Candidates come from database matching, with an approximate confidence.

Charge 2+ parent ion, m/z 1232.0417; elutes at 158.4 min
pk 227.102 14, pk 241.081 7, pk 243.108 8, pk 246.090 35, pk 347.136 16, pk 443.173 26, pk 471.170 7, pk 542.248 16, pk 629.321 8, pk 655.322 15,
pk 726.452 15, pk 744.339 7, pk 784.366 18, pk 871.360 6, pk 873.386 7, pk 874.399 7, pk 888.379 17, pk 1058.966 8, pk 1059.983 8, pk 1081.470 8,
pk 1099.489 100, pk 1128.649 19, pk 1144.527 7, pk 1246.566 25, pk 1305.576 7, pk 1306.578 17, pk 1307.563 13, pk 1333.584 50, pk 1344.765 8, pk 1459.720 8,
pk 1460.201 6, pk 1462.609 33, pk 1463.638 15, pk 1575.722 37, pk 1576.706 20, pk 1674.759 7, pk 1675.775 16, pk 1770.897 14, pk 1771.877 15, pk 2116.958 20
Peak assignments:
y2 +HS 243.108
y6 629.321
y7 +D 744.339
y8 +E 873.386
y10 +PE 1099.489
y11 +F 1246.566
y12 +S 1333.584
y13 +E 1462.609
y14 +L 1575.722
y15 +V 1674.759
y19 2116.958
y19^2+ 1058.966
b2 +NM 246.090
b3 +T 347.136
b8 888.379
y10-H2O 1081.470
b8-NH3 871.360
PE internal 227.102
PESE internal 443.173
PEED internal 471.170
PESEVL internal 655.322
Peptide: NMTPESEVLESFPEEDSVLSHS
Match probability: 0.99
Modifications: none
Theoretical neutral mass: 2462.0795 Da
Mass error: -4.3 ppm
Backbone bonds with an ion: 12 of 21
Organism: Homo sapiens
Observed mass: 2462.069 Da

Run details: Source species: Homo sapiens. Sample conditions: strain: K562; treatment: none (nuclear proteome); extract: nuclear extract, FASP digest; method: label-free, SAX fractionation; fraction: SAX pH 3. Fragmentation method: HCD.